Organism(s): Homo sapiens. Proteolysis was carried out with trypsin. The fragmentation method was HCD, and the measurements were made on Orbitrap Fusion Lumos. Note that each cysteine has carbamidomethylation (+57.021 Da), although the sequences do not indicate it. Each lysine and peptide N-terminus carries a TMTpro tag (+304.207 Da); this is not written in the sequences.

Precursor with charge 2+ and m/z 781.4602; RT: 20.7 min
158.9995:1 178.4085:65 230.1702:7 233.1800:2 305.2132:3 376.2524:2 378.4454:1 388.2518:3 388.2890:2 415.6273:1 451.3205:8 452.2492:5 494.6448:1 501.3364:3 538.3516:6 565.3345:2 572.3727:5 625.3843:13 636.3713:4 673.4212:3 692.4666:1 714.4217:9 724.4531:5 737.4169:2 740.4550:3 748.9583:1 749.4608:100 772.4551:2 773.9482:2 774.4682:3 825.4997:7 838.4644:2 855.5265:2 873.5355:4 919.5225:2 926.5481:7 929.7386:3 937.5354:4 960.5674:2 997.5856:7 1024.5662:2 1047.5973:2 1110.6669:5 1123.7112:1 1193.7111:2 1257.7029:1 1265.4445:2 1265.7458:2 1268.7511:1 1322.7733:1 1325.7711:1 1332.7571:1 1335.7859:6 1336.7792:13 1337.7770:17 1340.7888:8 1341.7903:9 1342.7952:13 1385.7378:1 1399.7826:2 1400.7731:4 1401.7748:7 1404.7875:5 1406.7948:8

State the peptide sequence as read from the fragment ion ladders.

Charge 2+ and m/z 781.4602 put the neutral mass of the precursor at 1560.906 Da.

y ions, from the C-terminus, starting at water plus a proton (19.018):
y1 451.3205: +432.3027 = K(+304.21)
y2 538.3516: +87.0311 = S
y3 625.3843: +87.0327 = S
y4 724.4531: +99.0688 = V
y5 825.4997: +101.0466 = T
y6 926.5481: +101.0484 = T
y7 997.5856: +71.0375 = A
y8 1110.6669: +113.0813 = L/I
Final y -> MH+: 451.25 = M(+15.99) with the terminal +304.21

b fragments, read from the N-terminus, starting with one proton (1.007):
b1 452.2492: +451.2419 = M(+15.99) with the terminal +304.21
b2 565.3345: +113.0853 = L/I
b3 636.3713: +71.0368 = A
b4 737.4169: +101.0456 = T
b5 838.4644: +101.0475 = T
b6 937.5354: +99.0710 = V
b7 1024.5662: +87.0308 = S
Remainder from the last b ion to MH+ minus water: 519.34 = a mass that would fit K(+304.21) + S

Answer: the peptide is M[+15.9949]LATTVSSK, with calculated mass 1560.904 Da. Caveat: nothing in these steps tells L from I.

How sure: 99%
Peak identities: tag ion 305.2132, y1 451.3205, b1 452.2492, b2-CH4SO 501.3364, y2 538.3516, b2 565.3345, b3-CH4SO 572.3727, y3 625.3843, b3 636.3713, b4-CH4SO 673.4212, y4 724.4531, b4 737.4169, precursor-CH4SO²⁺ 749.4608, precursor-H2O²⁺ 772.4551, b5-CH4SO 774.4682, y5 825.4997, b5 838.4644, b6-CH4SO 873.5355, b6-H2O 919.5225, y6 926.5481, b6 937.5354, b7-CH4SO 960.5674, y7 997.5856, b7 1024.5662, b8-CH4SO 1047.5973, y8 1110.6669